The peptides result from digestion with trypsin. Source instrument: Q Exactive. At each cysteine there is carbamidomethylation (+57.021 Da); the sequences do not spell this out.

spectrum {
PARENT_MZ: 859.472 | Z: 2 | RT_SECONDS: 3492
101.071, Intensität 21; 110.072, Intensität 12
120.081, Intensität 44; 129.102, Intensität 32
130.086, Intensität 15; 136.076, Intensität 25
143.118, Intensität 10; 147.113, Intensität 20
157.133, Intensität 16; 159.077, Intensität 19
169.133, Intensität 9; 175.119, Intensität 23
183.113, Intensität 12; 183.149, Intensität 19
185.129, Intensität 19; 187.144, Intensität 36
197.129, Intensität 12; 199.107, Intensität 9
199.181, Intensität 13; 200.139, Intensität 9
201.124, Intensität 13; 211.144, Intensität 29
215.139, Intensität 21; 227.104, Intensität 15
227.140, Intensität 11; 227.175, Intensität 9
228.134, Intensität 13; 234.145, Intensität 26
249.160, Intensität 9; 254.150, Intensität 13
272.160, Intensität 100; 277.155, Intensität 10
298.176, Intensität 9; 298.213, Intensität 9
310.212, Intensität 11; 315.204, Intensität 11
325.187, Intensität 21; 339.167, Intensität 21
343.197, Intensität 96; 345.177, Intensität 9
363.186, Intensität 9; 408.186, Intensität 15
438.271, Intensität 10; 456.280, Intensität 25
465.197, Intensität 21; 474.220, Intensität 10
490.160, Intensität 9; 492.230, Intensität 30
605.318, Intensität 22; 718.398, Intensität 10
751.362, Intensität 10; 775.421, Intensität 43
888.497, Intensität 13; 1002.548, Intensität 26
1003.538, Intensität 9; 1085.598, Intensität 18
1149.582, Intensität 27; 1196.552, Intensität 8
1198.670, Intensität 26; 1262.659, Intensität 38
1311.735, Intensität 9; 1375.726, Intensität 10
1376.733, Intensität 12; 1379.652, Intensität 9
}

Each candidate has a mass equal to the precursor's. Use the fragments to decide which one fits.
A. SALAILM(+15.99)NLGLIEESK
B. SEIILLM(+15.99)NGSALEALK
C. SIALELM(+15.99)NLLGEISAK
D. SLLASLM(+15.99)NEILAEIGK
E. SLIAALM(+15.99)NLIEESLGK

Answer A: SALAILM(+15.99)NLGLIEESK.

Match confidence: 99%
Annotated peaks:
y1-H2O 129.102
y1-NH3 130.086
y1 147.113
AL-CO internal 157.133
b2 159.077
AL internal 185.129
IL-CO internal 199.181
NL-CO internal 200.139
IL internal 227.175
NL internal 228.134
y2 234.145
b3-H2O 254.150
b3 272.160
LAI internal 298.213
a4 315.204
b4-H2O 325.187
b4 343.197
y3-H2O 345.177
y3 363.186
b5-H2O 438.271
b5 456.280
y4-H2O 474.220
y4 492.230
y5 605.318
y6 718.398
y7 775.421
y8 888.497
y9 1002.548
y10 1149.582
y11-CH4SO 1198.670
y11 1262.659